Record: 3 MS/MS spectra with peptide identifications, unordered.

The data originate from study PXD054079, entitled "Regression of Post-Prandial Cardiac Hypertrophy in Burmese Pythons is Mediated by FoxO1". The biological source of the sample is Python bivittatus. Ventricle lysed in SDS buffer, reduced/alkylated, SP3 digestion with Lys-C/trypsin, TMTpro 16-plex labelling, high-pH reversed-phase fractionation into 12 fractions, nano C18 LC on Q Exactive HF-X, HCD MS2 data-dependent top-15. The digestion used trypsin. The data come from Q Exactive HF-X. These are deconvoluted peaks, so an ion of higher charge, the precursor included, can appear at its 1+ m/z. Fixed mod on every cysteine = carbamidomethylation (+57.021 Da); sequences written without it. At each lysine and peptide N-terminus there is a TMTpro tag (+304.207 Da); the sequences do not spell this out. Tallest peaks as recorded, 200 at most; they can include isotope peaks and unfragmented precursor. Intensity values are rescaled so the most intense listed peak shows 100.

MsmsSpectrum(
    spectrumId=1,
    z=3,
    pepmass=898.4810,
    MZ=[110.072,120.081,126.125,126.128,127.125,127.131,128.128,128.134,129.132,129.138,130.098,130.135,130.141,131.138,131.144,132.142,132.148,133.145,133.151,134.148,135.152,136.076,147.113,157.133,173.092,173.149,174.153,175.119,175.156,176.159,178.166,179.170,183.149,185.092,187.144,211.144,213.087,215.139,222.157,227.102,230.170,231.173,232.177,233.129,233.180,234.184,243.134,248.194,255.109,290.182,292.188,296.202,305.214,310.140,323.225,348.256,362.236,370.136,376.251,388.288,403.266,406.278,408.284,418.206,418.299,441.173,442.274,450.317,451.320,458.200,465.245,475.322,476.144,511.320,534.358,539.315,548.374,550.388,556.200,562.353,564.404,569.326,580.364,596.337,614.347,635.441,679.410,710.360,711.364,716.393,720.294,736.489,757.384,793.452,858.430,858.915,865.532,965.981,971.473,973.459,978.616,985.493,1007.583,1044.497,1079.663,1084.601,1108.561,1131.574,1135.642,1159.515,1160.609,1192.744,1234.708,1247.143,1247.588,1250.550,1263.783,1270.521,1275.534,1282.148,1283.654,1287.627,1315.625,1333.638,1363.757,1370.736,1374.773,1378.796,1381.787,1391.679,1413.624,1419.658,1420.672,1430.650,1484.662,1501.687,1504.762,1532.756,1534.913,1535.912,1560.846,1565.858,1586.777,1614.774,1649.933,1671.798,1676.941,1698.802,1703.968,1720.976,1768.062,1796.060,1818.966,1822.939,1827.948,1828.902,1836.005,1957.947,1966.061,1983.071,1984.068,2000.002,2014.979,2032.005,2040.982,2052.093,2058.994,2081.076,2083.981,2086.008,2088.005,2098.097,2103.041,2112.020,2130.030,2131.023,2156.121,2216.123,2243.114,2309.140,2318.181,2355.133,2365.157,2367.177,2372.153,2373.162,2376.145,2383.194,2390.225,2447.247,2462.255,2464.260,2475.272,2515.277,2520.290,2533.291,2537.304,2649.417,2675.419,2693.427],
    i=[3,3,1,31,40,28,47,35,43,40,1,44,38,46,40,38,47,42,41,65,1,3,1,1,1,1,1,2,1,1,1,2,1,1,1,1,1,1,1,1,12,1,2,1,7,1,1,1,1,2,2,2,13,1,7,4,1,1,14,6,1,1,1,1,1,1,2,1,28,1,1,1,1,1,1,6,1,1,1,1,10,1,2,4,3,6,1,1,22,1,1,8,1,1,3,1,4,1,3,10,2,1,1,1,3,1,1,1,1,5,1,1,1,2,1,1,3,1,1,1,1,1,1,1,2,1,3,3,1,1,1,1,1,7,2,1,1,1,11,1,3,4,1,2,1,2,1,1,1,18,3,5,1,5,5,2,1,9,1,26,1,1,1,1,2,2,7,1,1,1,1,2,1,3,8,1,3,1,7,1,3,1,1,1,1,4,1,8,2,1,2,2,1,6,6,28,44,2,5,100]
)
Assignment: AYGN[+0.9840]FDADRDALTLETAIK
P(correct): 99%
Also possible: none in contention
Modifications: deamidation on N4; Taxon: Python bivittatus; Measured neutral mass: 2692.421 Da
Fragment ions:
451.320 y1
564.404 y2
635.441 y3
736.489 y4
865.532 y5
978.616 y6
1079.663 y7
1192.744 y8
1263.783 y9
1534.913 y11
1649.933 y12
1720.976 y13
1836.005 y14
1983.071 y15
2098.097 y16
2318.181 y18
376.251 b1
539.315 b2
596.337 b3
711.364 b4
858.430 b5
973.459 b6
1044.497 b7
1159.515 b8
1315.625 b9
1430.650 b10
1501.687 b11
1614.774 b12
1828.902 b14
1957.947 b15
2058.994 b16
2130.030 b17
2243.114 b18
1818.966 y14-NH3
1966.061 y15-NH3
2081.076 y16-NH3
1413.624 b10-NH3
1484.662 b11-NH3
1698.802 b13-NH3
2040.982 b16-H2O
2112.020 b17-H2O
348.256 a1
511.320 a2
1287.627 a9
1586.777 a12
2693.427 p
173.092 internal TA
187.144 internal LT-CO
215.139 internal LT
243.134 internal LE
458.200 internal DADR
120.081 immonium F
136.076 immonium Y
305.214 intact tag
126.125 reporter
126.128 reporter
127.125 reporter
127.131 reporter
128.128 reporter
128.134 reporter
129.132 reporter
129.138 reporter
130.135 reporter
130.141 reporter
131.138 reporter
131.144 reporter
132.142 reporter
132.148 reporter
133.145 reporter
133.151 reporter
134.148 reporter
135.152 reporter
1535.912 y11+i
1984.068 y15+i
2131.023 b17+i

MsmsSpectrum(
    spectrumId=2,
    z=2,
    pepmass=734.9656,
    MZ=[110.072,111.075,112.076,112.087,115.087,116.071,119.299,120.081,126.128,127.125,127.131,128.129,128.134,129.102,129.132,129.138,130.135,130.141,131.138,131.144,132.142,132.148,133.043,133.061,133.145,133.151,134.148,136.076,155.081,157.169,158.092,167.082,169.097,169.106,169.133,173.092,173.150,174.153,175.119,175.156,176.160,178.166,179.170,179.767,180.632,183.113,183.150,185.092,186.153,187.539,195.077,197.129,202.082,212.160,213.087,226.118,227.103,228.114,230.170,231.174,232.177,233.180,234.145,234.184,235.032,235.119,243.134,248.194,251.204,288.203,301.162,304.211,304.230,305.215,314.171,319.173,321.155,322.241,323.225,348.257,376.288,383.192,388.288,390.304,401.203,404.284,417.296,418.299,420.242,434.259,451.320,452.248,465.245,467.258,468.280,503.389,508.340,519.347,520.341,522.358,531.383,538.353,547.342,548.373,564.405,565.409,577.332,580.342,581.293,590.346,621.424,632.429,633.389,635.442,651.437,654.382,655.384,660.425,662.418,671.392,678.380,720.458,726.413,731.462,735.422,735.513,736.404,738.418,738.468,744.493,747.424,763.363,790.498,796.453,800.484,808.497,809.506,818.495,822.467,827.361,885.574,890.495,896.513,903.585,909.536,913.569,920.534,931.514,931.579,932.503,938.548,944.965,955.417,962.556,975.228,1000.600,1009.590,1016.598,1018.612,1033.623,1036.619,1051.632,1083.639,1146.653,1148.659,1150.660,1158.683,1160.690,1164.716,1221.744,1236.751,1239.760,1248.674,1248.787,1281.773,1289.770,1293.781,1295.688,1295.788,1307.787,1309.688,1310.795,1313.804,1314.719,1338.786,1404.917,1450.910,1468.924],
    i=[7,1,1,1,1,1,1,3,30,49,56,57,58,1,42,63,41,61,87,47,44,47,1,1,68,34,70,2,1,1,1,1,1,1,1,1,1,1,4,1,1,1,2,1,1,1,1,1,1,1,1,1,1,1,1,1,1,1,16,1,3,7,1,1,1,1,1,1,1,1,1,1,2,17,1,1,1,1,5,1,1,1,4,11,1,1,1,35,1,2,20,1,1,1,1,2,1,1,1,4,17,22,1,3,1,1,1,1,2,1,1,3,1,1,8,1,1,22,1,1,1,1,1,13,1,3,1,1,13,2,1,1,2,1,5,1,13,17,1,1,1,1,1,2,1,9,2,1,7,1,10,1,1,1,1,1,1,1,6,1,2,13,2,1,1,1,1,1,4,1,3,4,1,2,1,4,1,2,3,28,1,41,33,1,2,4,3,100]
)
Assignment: LLQ[+0.9840]ASISK
P(correct): 99%
Also possible: none in contention
Modifications: deamidation on Q3; Taxon: Python bivittatus; Measured neutral mass: 1467.917 Da
Fragment ions:
451.320 y1
538.353 y2
651.437 y3
738.468 y4
809.506 y5
938.548 y6
1051.632 y7
418.299 b1
531.383 b2
660.425 b3
731.462 b4
818.495 b5
931.579 b6
1018.612 b7
520.341 y2-H2O
720.458 y4-H2O
920.534 y6-H2O
1033.623 y7-H2O
800.484 b5-H2O
913.569 b6-H2O
1000.600 b7-H2O
390.304 a1
503.389 a2
632.429 a3
790.498 a5
903.585 a6
1468.924 p
243.134 internal LQ[+0.9840]
314.171 internal LQ[+0.9840]A
401.203 internal LQ[+0.9840]AS
305.215 intact tag
126.128 reporter
127.125 reporter
127.131 reporter
128.129 reporter
128.134 reporter
129.132 reporter
129.138 reporter
130.135 reporter
130.141 reporter
131.138 reporter
131.144 reporter
132.142 reporter
132.148 reporter
133.145 reporter
133.151 reporter
134.148 reporter

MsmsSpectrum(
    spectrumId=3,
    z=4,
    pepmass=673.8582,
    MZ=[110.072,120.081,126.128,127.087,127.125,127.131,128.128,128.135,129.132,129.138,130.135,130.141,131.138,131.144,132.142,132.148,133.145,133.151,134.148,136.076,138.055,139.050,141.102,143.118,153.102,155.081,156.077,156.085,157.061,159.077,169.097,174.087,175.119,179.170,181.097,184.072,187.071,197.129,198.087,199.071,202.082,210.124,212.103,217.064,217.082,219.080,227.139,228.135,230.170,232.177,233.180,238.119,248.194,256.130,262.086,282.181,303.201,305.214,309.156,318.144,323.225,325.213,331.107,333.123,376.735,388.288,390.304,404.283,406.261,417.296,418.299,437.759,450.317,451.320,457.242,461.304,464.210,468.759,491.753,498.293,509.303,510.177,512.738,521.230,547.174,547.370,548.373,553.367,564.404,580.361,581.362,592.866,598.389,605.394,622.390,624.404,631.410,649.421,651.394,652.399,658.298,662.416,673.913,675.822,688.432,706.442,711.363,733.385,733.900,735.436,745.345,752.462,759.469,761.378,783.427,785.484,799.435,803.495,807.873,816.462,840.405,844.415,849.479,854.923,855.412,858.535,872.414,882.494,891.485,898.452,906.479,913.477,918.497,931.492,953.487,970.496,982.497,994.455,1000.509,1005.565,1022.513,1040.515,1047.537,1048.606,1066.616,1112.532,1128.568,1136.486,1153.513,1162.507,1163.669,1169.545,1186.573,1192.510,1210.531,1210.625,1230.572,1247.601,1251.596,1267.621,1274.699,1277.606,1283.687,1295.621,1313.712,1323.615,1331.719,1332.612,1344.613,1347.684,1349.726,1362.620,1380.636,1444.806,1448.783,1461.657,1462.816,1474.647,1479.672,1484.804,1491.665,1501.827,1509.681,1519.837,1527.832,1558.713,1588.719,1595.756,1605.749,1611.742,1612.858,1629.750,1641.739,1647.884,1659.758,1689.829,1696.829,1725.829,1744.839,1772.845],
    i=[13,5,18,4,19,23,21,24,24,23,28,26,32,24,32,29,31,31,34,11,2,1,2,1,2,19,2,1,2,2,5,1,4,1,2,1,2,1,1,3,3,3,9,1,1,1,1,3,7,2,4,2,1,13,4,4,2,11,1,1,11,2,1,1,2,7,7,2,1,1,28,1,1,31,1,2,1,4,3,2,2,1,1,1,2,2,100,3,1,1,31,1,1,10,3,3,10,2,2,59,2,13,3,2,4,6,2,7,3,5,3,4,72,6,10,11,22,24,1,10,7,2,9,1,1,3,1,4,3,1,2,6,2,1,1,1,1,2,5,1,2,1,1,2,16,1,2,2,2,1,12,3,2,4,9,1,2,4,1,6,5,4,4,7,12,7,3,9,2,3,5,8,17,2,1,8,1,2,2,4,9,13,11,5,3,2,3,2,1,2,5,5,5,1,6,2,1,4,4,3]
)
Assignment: IYAM[+15.9949]NSEGIGEPALVPGTPK plus an aluminium ion in place of three protons (+23.958 Da), site not determined
P(correct): 90%
Also possible: none in contention
Taxon: Python bivittatus; Measured neutral mass: 2691.404 Da
Fragment ions:
451.320 y1
548.373 y2
649.421 y3
325.213 y3^2
706.442 y4
803.495 y5
418.299 b1
581.362 b2
652.399 b3
799.435 b4
913.477 b5
1000.509 b6
1153.513 b7
1210.531 b8
1323.615 b9
1380.636 b10
1509.681 b11
631.410 y3-H2O
688.432 y4-H2O
785.484 y5-H2O
735.436 b4-CH4SO
849.479 b5-CH4SO
982.497 b6-H2O
1136.486 b7-NH3
1192.510 b8-H2O
1362.620 b10-H2O
1491.665 b11-H2O
1588.719 b12-H2O
1659.758 b13-H2O
1772.845 b14-H2O
390.304 a1
553.367 a2
624.404 a3
1295.621 a9
127.087 internal PG-CO
141.102 internal PA-CO
155.081 internal PG
159.077 internal GT
169.097 internal PA
174.087 internal NS-CO
184.072 internal NS-H2O
187.071 internal GE
197.129 internal VP
202.082 internal NS
219.080 internal AM[+15.9949]
228.135 internal GIG
238.119 internal PGT-H2O
256.130 internal PGT
262.086 internal M[+15.9949]N
282.181 internal PAL
333.123 internal AM[+15.9949]N
136.076 immonium Y
305.214 intact tag
126.128 reporter
127.125 reporter
127.131 reporter
128.128 reporter
128.135 reporter
129.132 reporter
129.138 reporter
130.135 reporter
130.141 reporter
131.138 reporter
131.144 reporter
132.142 reporter
132.148 reporter
133.145 reporter
133.151 reporter
134.148 reporter
156.085 internal PG+i